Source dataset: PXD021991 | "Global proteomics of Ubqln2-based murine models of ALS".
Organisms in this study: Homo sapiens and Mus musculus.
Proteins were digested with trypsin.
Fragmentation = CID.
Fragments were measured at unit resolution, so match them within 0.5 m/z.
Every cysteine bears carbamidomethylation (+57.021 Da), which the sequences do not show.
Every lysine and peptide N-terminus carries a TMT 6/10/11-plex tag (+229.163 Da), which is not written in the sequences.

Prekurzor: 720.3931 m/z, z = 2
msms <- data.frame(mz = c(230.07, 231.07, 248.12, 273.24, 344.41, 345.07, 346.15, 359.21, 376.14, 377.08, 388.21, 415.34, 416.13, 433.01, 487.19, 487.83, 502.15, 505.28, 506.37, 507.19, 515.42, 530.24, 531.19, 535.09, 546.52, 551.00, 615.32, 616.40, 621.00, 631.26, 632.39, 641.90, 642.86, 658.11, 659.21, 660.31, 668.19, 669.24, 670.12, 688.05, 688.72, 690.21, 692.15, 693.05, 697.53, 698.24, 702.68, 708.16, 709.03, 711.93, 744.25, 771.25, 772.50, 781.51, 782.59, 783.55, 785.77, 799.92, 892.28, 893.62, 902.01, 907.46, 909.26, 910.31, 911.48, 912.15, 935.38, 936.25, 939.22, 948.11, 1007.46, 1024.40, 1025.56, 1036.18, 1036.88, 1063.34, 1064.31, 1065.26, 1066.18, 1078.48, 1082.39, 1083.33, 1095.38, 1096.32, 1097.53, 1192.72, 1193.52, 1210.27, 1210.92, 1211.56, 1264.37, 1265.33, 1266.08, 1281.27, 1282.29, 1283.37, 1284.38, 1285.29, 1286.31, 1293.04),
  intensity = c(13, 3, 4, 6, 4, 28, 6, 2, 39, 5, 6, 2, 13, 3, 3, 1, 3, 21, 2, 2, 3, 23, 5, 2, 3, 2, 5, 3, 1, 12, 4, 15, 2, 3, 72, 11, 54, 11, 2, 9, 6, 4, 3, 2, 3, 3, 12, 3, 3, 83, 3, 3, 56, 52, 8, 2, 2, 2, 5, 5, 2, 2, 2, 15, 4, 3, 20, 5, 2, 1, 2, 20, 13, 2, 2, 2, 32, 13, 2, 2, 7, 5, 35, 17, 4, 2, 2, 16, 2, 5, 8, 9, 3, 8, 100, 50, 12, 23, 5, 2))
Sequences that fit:
- DANEIYEK (0.99)
PTMs: only the fixed ones; Share of listed intensity explained: 53%; Cleavages seen: 7 of 7; Species: Mus musculus; Neutral mass: 1438.772 Da; Residues the ladder does not order: none
Ions assigned: 345.07 -> b1+, 376.14 -> y1+, 377.08 -> y1+ iso1, 388.21 -> a2+, 416.13 -> b2+, 487.19 -> y2-H2O+, 502.15 -> a3+, 505.28 -> y2+, 506.37 -> y2+ iso1, 530.24 -> b3+, 531.19 -> b3+ iso1, 631.26 -> a4+, 659.21 -> b4+, 660.31 -> b4+ iso1, 668.19 -> y3+, 669.24 -> y3+ iso1, 744.25 -> a5+, 772.50 -> b5+, 781.51 -> y4+, 782.59 -> y4+ iso1, 910.31 -> y5+, 911.48 -> y5+ iso1, 935.38 -> b6+, 936.25 -> b6+ iso1, 1024.40 -> y6+, 1025.56 -> y6+ iso1, 1064.31 -> b7+, 1065.26 -> b7+ iso1, 1095.38 -> y7+, 1096.32 -> y7+ iso1